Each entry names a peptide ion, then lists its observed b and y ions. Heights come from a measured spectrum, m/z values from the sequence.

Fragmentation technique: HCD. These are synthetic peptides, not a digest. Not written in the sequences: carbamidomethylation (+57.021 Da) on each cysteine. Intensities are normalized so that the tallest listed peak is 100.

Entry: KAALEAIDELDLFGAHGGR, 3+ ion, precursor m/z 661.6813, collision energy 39
175.119 / 21 <y(1)>
200.139 / 5 <b(2)>
213.614 / 20 <y(4)++>
232.140 / 5 <y(2)>
249.133 / 5 <y(5)++>
271.176 / 9 <b(3)>
277.643 / 12 <y(6)++>
289.162 / 36 <y(3)>
351.178 / 14 <y(7)++>
384.261 / 10 <b(4)>
426.221 / 33 <y(4)>
471.251 / 3 <b(9)++>
497.258 / 18 <y(5)>
513.303 / 16 <b(5)>
554.279 / 100 <y(6)>
584.340 / 30 <b(6)>
697.424 / 18 <b(7)>
701.348 / 74 <y(7)>
812.451 / 22 <b(8)>
814.432 / 35 <y(8)>
929.459 / 35 <y(9)>
941.494 / 23 <b(9)>
1042.543 / 10 <y(10)>
1054.578 / 3 <b(10)>
1169.605 / 14 <b(11)>
1171.585 / 6 <y(11)>
1286.612 / 11 <y(12)>

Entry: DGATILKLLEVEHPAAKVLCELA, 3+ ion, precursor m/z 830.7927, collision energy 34
173.056 / 47 <b(2)>
203.139 / 37 <y(2)>
244.093 / 67 <b(3)>
332.182 / 7 <y(3)>
345.140 / 100 <b(4)>
458.225 / 44 <b(5)>
492.212 / 14 <y(4)>
527.811 / 4 <b(10)++>
536.297 / 14 <y(10)++>
571.309 / 27 <b(6)>
577.345 / 3 <b(11)++>
604.826 / 16 <y(11)++>
699.404 / 10 <b(7)>
710.396 / 59 <b(13)++>
718.882 / 5 <y(13)++>
758.922 / 2 <b(14)++>
783.403 / 5 <y(14)++>
794.441 / 19 <b(15)++>
812.488 / 35 <b(8)>
829.959 / 25 <b(16)++>
832.460 / 9 <y(7)>
839.945 / 8 <y(15)++>
894.007 / 19 <b(17)++>
896.487 / 12 <y(16)++>
903.497 / 7 <y(8)>
925.572 / 17 <b(9)>
943.541 / 14 <b(18)++>
960.535 / 18 <y(17)++>
974.534 / 8 <y(9)>
1000.083 / 18 <b(19)++>
1017.077 / 14 <y(18)++>
1054.614 / 20 <b(10)>
1071.587 / 55 <y(10)>
1073.619 / 11 <y(19)++>
1080.098 / 4 <b(20)++>
1124.143 / 3 <y(20)++>
1144.620 / 6 <b(21)++>
1153.683 / 8 <b(11)>
1208.646 / 5 <y(11)>
1282.725 / 16 <b(12)>
1419.784 / 3 <b(13)>

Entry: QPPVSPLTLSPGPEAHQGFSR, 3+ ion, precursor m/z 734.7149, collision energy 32
175.119 / 6 <y(1)>
226.119 / 4 <b(2)>
262.151 / 4 <y(2)>
323.171 / 1 <b(3)>
366.183 / 6 <y(6)++>
409.219 / 2 <y(3)>
466.241 / 15 <y(4)>
514.749 / 27 <y(9)++>
543.260 / 18 <y(10)++>
591.786 / 100 <y(11)++>
594.299 / 18 <y(5)>
635.302 / 32 <y(12)++>
691.844 / 3 <y(13)++>
731.358 / 17 <y(6)>
742.368 / 11 <y(14)++>
798.910 / 2 <y(15)++>
804.923 / 1 <b(16)++>
820.456 / 2 <b(8)>
847.436 / 25 <y(16)++>
890.952 / 6 <y(17)++>
931.438 / 4 <y(8)>
933.540 / 2 <b(9)>
940.487 / 1 <y(18)++>
989.013 / 7 <y(19)++>
1028.491 / 15 <y(9)>
1085.512 / 18 <y(10)>
1182.565 / 75 <y(11)>
1269.597 / 24 <y(12)>
1382.681 / 5 <y(13)>
1483.729 / 5 <y(14)>